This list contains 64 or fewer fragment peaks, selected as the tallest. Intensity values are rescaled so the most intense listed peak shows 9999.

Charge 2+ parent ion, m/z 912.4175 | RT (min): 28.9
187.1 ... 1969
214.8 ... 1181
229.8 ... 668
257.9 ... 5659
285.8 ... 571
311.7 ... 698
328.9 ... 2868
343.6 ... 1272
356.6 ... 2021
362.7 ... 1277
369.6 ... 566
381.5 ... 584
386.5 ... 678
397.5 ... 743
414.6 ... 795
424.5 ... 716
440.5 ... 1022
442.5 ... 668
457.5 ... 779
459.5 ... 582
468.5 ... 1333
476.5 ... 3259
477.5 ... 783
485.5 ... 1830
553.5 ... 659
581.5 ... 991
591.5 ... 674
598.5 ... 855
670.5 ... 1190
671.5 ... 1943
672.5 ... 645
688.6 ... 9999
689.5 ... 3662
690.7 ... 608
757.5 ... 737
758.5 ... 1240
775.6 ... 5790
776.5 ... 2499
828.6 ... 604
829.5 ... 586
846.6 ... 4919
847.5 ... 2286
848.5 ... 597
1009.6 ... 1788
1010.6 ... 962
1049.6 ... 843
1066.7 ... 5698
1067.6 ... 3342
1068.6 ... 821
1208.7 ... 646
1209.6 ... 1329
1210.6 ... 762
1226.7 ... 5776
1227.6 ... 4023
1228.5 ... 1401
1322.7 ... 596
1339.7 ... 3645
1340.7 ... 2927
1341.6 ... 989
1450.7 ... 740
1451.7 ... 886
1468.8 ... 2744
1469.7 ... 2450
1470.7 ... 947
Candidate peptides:
- AANVELC[Carbamidomethyl]GYASPDNGGTK (99%)
Calculated mass: 1822.8156 Da
Precursor error: +2.7 ppm
Share of listed intensity explained: 73%
Bond coverage: 10 of 17
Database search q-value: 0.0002
Residues the ladder does not order: A1-V4, N14-K18
What each peak is:
y5: 476.5
y6 +D: 591.5
y7 +P: 688.6
y8 +S: 775.6
y9 +A: 846.6
y10 +Y: 1009.6
y11 +G: 1066.7
y12 +C[Carbamidomethyl]: 1226.7
y13 +L: 1339.7
y14 +E: 1468.8
b5: 485.5
b6 +L: 598.5
b7 +C[Carbamidomethyl]: 758.5
b10 +GYA: 1049.6
y5-NH3: 459.5
y7-NH3: 671.5
y8-H2O: 757.5
y9-H2O: 828.6
y12-H2O: 1208.7
y12-NH3: 1209.6
y13-NH3: 1322.7
y14-H2O: 1450.7
b5-NH3: 468.5
b6-NH3: 581.5
a5: 457.5
y7-H2O or y13^2: 670.5
y5 isotope: 477.5
y7-NH3 isotope: 672.5
y7 isotope: 689.5
y8 isotope: 776.5
y9 isotope: 847.5
y10 isotope: 1010.6
y11 isotope: 1067.6
y12-NH3 isotope: 1210.6
y12 isotope: 1227.6
y13 isotope: 1340.7
y14 isotope: 1469.7

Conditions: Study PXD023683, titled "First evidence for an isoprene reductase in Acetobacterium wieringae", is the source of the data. Sample details: organism: enrichment culture (Acetobacterium wieringae and Comamonas sp.); material: cells; medium: H2/bicarbonate minimal medium; treatment: isoprene; time: 10 days. Proteins were subjected to digestion with trypsin. Tandem mass spectra were obtained on Orbitrap Fusion Lumos by means of HCD fragmentation. Fragment masses are of low resolution, good to about 0.5 m/z.